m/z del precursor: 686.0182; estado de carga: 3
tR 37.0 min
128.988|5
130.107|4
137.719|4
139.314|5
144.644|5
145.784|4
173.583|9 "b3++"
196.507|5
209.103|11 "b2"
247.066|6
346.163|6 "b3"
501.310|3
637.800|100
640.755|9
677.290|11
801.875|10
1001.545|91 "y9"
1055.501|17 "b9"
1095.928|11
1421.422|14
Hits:
1. AHHFGKEFTPPVQAAYQK	60%

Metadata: The sample under study is from Homo sapiens. Sample details: material: kidney matrix stone; clinical group: nephrolithiasis; extract: guanidine HCl/EDTA protein extract, tryptic digest. Digestion was done with trypsin. The data come from Orbitrap Fusion.